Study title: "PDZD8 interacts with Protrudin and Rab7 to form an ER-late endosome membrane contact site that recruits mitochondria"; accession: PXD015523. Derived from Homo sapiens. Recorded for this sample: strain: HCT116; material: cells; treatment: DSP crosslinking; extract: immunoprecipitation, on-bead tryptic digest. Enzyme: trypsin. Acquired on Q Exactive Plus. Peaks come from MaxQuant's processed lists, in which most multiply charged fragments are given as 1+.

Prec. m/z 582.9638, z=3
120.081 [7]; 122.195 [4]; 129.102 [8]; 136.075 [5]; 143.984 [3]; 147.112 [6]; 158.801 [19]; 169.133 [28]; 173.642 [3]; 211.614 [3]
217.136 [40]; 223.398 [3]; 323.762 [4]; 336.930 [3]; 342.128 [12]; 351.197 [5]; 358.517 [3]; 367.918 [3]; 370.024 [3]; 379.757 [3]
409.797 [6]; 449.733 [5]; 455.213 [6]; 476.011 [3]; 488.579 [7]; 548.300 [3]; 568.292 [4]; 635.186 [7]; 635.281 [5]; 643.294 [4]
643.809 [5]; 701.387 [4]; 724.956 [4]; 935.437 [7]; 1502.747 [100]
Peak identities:
129.102	y(1)-H2O+
147.112	y(1)+
217.136	a(2)+
342.128	internal PED
455.213	internal PEDI
548.300	y(5)+
1502.747	y(13)+
First choice: IMPEDIIINC[Carbamidomethyl]SKDAK
P(correct): 0.60
Runners-up: something unlisted (confidence 0.40)
Precursor neutral mass: 1745.870 Da